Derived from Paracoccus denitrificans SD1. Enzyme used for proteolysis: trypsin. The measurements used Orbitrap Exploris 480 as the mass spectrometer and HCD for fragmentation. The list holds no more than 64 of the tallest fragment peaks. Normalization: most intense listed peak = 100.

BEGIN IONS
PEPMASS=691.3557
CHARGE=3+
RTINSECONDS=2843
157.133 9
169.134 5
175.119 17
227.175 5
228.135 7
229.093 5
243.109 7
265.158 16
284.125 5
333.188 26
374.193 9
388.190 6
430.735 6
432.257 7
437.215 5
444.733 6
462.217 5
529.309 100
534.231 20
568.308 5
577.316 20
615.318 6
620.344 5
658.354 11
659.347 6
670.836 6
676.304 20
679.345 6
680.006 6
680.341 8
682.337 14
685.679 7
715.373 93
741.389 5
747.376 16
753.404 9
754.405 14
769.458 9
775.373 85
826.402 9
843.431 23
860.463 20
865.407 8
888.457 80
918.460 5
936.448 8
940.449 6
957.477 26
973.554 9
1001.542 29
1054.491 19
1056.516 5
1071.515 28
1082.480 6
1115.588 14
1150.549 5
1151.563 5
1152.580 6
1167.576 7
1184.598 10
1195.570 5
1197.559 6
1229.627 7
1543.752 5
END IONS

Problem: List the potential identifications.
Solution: FDRN(deam)AAVILNNQGEPVGTR - 95%

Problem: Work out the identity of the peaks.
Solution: y5 529.31, y7 715.37, b7 775.37, b8 888.46, b9 1001.54, y10 1071.52, y3 333.19, y9 957.48, y8 843.43, b4 534.23, b6 676.30, a8 860.46, y10-NH3 1054.49, y1 175.12, a7 747.38, y5++ 265.16, b10 1115.59, y6 658.35, y11 1184.60, y8-NH3 826.40, int LN 228.14, b11 1229.63, y4 432.26, y11-NH3 1167.58, int NQ 243.11, parent-NH3+++ 685.68, b12++ 679.35, y9-NH3 940.45, b11++ 615.32, b8++ 444.73, b12-NH3++ 670.84, b7++ 388.19, b14 1543.75, int IL 227.18, int GEP 284.13, int NN 229.09

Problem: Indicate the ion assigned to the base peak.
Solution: That's y5 at m/z 529.309, in other words the last 5 residues (PVGTR), charge 1+.

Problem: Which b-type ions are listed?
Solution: b4, b6, b7, b8, b9, b10, b11, b12 and b14.